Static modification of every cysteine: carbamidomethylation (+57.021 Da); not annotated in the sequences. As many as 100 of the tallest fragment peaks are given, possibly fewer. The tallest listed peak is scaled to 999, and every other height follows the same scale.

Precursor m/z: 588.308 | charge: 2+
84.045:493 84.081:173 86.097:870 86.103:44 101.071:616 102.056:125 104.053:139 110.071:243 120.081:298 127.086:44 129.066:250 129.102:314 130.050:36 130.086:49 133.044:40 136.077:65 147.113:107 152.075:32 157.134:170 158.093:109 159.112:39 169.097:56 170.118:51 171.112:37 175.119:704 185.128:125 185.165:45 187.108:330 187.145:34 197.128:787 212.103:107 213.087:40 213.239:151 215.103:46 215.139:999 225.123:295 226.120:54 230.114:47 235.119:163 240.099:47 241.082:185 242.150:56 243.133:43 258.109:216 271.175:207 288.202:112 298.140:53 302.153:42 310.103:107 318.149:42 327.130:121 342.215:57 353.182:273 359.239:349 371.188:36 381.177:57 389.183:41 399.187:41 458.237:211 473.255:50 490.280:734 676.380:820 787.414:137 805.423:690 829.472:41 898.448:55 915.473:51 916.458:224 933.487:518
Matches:
1. EIQESVMAIR	confident, 99%
Modifications: none
Formula: C49H86N14O17S
Calculated monoisotopic mass: 1174.6016 Da
Share of listed intensity explained: 72%
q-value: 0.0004
Assigned peaks:
175.119,y1
288.202,y2
359.239,y3
490.280,y4
676.380,y6
805.423,y7
933.487,y8
243.133,b2
371.188,b3
158.093,y1-NH3
271.175,y2-NH3
342.215,y3-NH3
473.255,y4-NH3
787.414,y7-H2O
915.473,y8-H2O
916.458,y8-NH3
458.237,y8-H2O^2
225.123,b2-H2O
353.182,b3-H2O
102.056,a1
215.139,a2
157.134,int AI-CO
159.112,int SV-CO
169.097,int SV-H2O
185.128,int AI
187.108,int SV
230.114,int QE-CO
240.099,int QE-H2O
242.150,int IQ
258.109,int QE
302.153,int VMA
318.149,int SVM
389.183,int SVMA
84.045,E-H2O immonium
86.097,L/I immonium
101.071,Q immonium
104.053,M immonium

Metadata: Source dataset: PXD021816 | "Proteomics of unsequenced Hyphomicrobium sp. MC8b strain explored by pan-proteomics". Sample origin: Hyphomicrobium sp. MC8b. The peptides result from digestion with trypsin. Acquisition instrument: Q Exactive HF.